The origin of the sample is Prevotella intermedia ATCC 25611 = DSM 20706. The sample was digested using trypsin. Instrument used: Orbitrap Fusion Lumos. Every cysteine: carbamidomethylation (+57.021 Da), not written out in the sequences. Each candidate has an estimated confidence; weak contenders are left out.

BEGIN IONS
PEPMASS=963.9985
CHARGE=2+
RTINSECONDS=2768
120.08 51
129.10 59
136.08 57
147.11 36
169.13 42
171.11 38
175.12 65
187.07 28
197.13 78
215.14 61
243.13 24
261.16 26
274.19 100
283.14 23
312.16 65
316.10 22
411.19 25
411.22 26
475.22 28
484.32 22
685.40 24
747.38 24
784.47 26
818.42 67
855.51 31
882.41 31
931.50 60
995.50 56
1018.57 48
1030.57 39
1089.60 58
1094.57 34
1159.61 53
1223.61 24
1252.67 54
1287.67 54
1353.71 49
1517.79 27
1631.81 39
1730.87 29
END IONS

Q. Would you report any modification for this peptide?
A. No, nothing to report.

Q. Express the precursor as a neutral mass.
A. It is 1925.982 Da, since (m/z − 1.00728) × 2 gives that value.

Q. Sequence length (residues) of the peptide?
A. 17 amino acid residues.

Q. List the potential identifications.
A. VPVDYTYAYVASNPIVR
Estimated confidence: 98%

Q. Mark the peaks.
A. Y immonium (136.08), a2 (169.13), internal-VA (171.11), y1 (175.12), b2 (197.13), y2 (274.19), internal-PVD (312.16), b4 (411.22), internal-PVDY (475.22), y4 (484.32), y6 (685.40), y8 (855.51), y9 (1018.57), y10 (1089.60), y11 (1252.67), y12 (1353.71), y14 (1631.81), y15 (1730.87)